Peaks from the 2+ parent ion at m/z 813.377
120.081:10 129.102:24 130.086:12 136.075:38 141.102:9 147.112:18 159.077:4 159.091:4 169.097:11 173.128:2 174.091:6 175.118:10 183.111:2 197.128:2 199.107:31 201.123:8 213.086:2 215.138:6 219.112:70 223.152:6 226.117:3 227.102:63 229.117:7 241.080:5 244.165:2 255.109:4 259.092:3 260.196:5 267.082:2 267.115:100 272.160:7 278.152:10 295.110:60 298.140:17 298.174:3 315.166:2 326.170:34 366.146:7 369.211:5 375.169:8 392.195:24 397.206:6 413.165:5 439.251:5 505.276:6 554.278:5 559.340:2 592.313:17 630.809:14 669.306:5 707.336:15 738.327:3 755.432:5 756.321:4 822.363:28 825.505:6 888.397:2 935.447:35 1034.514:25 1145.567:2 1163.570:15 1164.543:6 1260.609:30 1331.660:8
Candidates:
1. YMAPEVLDDSINMK [99%]
Theoretical neutral mass: 1624.7477 Da
Intensity explained: 76%
Backbone bonds with an ion: 11 of 13
Protein match: TGF-beta receptor type-1 (Tgfbr1, Q64729)
Residues: 378-391
Protein's organism: Mus musculus
Measured neutral mass: 1624.739 Da
Order taken from the database: Y1-M2, P4-E5
Assignments: 129.102 [y1-18], 130.086 [y1-17], 136.075 [immonium Y], 141.102 [int. AP-28], 147.112 [y1], 169.097 [int. AP], 173.128 [int. SI-28], 183.111 [int. SI-18], 199.107 [int. PE-28], 201.123 [int. SI], 227.102 [int. PE], 229.117 [int. EV], 267.115 [a2], 278.152 [y2], 295.110 [b2], 298.140 [int. APE], 315.166 [int. SIN], 326.170 [int. PEV], 366.146 [b3], 375.169 [y3-17], 392.195 [y3], 397.206 [int. APEV], 439.251 [int. PEVL], 505.276 [y4], 554.278 [int. PEVLD], 592.313 [y5], 630.809 [y11^2], 669.306 [int. PEVLDD], 707.336 [y6], 822.363 [y7], 935.447 [y8], 1034.514 [y9], 1260.609 [y11]

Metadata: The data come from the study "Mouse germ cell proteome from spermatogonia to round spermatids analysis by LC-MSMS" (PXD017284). Organism: Mus musculus. Sample conditions: material: male germ cells; fraction: fraction 1. The peptides result from digestion with trypsin. Precursors were fragmented using HCD; instrument: Q Exactive HF.